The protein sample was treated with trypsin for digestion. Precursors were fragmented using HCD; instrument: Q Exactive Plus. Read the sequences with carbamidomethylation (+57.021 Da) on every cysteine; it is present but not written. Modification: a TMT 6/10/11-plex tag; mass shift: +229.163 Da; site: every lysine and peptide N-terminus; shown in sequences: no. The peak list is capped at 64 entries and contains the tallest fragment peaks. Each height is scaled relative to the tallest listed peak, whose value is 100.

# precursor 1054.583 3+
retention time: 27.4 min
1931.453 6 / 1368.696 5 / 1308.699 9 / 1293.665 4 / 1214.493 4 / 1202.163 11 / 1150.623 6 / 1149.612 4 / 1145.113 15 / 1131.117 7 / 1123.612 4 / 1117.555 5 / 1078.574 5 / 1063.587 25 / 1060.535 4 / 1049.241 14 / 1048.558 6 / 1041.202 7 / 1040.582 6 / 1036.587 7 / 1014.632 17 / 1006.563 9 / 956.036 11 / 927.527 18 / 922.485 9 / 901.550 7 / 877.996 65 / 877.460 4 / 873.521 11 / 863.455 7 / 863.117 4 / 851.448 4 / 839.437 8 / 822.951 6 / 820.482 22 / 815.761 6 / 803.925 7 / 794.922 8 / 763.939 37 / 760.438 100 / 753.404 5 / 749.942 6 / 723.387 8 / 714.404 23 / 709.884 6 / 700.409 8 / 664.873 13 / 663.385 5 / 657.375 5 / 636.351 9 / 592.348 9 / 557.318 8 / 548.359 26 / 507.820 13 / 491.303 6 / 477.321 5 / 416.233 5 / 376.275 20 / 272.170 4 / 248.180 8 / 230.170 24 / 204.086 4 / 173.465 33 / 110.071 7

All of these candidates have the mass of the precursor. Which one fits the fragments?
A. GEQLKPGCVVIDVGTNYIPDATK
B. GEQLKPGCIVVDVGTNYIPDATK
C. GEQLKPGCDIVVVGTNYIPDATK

(A)
Matches among the b and y ions: 23 for A, 21 for B and 20 for C.

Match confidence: firm
Fragment ions:
- y1, 376.275
- y2, 477.321
- y3, 548.359
- y4, 663.385
- y5, 760.438
- y6, 873.521
- y7, 1036.587
- y8, 1150.623
- y10, 1308.699
- b2, 416.233
- b4, 657.375
- b5, 1014.632
- b5^2+, 507.820
- b8^2+, 664.873
- b9^2+, 714.404
- b10^2+, 763.939
- b11^2+, 820.482
- b12^2+, 877.996
- b13^2+, 927.527
- b14^2+, 956.036
- b15^2+, 1006.563
- b16^2+, 1063.587
- b17^2+, 1145.113
- whole tag, 230.170